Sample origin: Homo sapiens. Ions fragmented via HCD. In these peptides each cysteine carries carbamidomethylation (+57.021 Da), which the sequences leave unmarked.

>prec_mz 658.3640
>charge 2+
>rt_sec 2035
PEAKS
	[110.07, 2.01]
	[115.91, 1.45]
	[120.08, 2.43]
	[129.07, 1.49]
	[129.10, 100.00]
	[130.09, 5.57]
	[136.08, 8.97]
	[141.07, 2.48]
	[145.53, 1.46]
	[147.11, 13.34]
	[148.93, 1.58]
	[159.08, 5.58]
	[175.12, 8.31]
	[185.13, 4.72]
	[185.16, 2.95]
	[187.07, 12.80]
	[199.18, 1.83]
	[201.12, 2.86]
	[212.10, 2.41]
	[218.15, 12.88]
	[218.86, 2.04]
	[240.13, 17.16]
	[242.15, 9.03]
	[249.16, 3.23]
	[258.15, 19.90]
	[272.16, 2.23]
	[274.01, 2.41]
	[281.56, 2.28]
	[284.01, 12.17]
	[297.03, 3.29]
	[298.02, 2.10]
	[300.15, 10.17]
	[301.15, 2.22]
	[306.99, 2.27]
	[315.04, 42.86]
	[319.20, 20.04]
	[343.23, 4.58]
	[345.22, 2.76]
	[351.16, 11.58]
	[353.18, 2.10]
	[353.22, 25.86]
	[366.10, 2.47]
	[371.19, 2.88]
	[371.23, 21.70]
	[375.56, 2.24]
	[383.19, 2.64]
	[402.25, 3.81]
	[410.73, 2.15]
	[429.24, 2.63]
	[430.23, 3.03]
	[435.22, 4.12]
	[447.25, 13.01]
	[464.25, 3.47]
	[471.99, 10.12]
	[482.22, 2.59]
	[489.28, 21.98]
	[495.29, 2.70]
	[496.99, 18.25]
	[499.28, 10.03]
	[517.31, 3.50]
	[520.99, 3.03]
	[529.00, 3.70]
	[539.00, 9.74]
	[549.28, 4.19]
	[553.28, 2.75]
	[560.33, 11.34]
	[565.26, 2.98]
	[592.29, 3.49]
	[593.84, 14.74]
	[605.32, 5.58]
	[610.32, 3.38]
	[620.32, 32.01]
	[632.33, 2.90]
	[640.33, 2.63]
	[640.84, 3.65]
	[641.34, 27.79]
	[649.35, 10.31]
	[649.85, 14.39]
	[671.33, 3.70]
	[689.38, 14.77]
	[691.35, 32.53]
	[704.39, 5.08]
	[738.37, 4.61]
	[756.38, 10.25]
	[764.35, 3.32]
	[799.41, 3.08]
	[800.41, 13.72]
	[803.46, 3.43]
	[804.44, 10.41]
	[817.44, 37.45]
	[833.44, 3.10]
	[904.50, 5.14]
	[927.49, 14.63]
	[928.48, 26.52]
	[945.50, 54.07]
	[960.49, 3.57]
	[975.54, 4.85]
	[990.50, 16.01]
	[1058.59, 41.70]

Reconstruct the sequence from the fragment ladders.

The precursor sits at m/z 658.3640 with charge 2+, so the neutral mass is 1314.713 Da.

y ions in order from the C-terminus, measured from water plus a proton (19.018):
y1 147.11: +128.09 = K
y2 218.15: +71.04 = A
y3 319.20: +101.05 = T
y4 447.25: +128.05 = Q
y5 560.33: +113.08 = L/I
y6 689.38: +129.05 = E
y7 817.44: +128.06 = Q
y8 945.50: +128.06 = Q
y9 1058.59: +113.09 = L/I
Subtracting the last y ion from MH+: 257.13 = a gap (could be A + W, or E + K, or R + T, in either order)

b-ion series, N-terminus onward, starting at 1.007 (a proton):
b2 258.15: +257.14 = a gap (could be E + K, or R + T, in either order)
b3 371.23: +113.08 = L/I
b4 499.28: +128.05 = Q
b6 756.38: +257.10 = a gap (could be A + W, or C(+57.02) + P, or E + Q, in either order)

Reading, N- to C-terminus: [gap 257.14]LQQELQTAK (unresolved stretches are given as masses). Each L may be isoleucine.

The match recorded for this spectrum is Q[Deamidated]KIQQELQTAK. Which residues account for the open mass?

The gap of 257.14 is Q[Deamidated]K, calculated 257.138.
Total: 1314.714 Da calculated, 1314.713 Da from the precursor.

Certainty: 99%
Fragment annotation: y1-H2O 129.10 | y1-NH3 130.09 | y1 147.11 | y2-NH3 201.12 | y2 218.15 | b2-H2O 240.13 | IQ internal 242.15 | b2 258.15 | y5-NH3^2 272.16 | y3 319.20 | a3 343.23 | QEL-H2O internal 353.18 | b3-H2O 353.22 | QEL internal 371.19 | b3 371.23 | y4-H2O 429.24 | y4-NH3 430.23 | y4 447.25 | y8-H2O^2 464.25 | b4 499.28 | y5 560.33 | y10^2 593.84 | b5-NH3 610.32 | prec-H2O^2 649.35 | prec-NH3^2 649.85 | y6 689.38 | b6-H2O 738.37 | b6 756.38 | y7-NH3 800.41 | y7 817.44 | y8-H2O 927.49 | y8-NH3 928.48 | y8 945.50 | y9 1058.59